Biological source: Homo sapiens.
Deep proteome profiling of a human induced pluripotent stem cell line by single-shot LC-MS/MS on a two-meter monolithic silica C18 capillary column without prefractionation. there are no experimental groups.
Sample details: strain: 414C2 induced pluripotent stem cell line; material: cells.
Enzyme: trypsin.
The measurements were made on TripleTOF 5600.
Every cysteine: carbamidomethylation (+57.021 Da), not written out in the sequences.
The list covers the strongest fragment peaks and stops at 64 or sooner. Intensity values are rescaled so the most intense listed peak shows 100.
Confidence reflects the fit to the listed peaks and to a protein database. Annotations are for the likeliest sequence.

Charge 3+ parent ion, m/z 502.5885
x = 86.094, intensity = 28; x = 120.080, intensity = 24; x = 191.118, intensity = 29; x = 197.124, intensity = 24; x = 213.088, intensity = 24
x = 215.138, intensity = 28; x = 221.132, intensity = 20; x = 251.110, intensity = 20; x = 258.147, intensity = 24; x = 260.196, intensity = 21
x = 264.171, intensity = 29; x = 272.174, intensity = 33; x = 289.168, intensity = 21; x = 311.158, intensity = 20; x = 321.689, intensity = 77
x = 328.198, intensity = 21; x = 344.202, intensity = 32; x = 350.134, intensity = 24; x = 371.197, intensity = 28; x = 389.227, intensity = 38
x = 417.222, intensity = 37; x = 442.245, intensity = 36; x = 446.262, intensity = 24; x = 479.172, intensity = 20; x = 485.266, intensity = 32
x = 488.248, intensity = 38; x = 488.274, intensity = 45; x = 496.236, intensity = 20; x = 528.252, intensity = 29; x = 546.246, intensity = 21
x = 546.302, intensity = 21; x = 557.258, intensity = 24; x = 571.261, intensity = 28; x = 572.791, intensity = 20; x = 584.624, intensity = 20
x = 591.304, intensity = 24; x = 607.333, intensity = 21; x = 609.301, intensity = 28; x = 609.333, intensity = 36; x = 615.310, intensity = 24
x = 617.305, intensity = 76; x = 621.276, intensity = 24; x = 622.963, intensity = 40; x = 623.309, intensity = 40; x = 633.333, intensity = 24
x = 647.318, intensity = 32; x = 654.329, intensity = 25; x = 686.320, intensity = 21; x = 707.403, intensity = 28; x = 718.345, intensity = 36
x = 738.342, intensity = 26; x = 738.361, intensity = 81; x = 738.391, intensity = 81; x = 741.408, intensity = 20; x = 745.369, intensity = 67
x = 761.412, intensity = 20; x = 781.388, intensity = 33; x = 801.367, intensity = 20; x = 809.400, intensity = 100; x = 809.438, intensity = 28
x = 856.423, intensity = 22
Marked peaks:
289.168  y2 +NR
417.222  y3 +Q
488.248  y4 +A
617.305  y5 +E
745.369  y6 +Q
215.138  b2 +IT
546.302  b5 +FPS
633.333  b6 +S
344.202  b3-H2O
615.310  b6-H2O
86.094  L/I immonium
120.080  F immonium
Leading candidate: ITFPSSQQEAQNR [firm, 99%]
Monoisotopic mass: 1504.7270 Da | Precursor mass error: +11.0 ppm | Cleavages seen: 8 of 12 | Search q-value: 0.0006 | Protein: Chromosome transmission fidelity protein 18 homolog (CHTF18, Q8WVB6) | Location: 717-729 | Stretches of unproven order: I1-T2, F3-S5, N12-R13